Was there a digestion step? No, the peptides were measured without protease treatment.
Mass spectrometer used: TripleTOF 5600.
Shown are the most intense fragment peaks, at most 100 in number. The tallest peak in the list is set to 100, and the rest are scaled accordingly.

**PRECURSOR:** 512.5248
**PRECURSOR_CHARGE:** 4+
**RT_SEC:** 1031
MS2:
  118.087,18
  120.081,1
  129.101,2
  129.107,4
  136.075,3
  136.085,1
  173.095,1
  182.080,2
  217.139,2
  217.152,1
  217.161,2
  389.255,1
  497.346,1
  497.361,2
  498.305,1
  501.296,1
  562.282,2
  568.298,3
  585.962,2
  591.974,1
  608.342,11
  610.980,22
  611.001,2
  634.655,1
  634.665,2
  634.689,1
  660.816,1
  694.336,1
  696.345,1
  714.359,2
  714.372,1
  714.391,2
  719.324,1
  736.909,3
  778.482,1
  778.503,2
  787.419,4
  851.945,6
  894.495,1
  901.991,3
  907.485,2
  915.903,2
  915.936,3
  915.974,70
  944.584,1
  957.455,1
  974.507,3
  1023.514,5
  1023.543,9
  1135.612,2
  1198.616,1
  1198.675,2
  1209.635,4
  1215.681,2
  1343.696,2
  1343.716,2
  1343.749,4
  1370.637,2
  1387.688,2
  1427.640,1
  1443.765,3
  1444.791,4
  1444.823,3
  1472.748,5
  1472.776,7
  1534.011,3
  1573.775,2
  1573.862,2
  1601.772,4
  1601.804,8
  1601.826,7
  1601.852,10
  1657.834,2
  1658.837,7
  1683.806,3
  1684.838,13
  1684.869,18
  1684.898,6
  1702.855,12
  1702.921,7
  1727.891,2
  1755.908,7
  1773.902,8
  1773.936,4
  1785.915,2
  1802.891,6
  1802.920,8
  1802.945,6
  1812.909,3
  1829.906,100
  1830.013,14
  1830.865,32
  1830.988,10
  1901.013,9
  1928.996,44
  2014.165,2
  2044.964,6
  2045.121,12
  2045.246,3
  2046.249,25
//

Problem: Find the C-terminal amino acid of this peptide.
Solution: It is valine (V).

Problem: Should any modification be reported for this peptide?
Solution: No, there is none to report.

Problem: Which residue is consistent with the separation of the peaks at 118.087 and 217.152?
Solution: The two peaks differ by 99.065; this matches valine (V), residue mass 99.068.

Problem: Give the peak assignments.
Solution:
915.974: b15++
610.980: b15+++
118.087: y1+
1684.869: b13-H2O+
1702.855: b13+
608.342: b9++
1773.902: b14+
1755.908: b14-H2O+
1601.826: b12+
1472.776: b11+
851.945: b13++
1444.791: a11+
1343.749: b10+
1812.909: b15-H2O+
568.298: b13+++
1215.681: b9+
497.361: b4+
591.974: b14+++
217.152: y2+
120.081: immonium F

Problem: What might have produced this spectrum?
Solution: IKVRWFRNDQEETAGVV (99%)

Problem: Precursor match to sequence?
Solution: The deviation from the calculated m/z of 512.5234 is +2.6 ppm.

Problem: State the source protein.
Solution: HLA class II histocompatibility antigen, DQ beta 2 chain (HLA-DQB2, P05538), residues 158 to 174.

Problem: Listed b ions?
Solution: b4, b9, b10, b11, b12, b13, b14 and b15.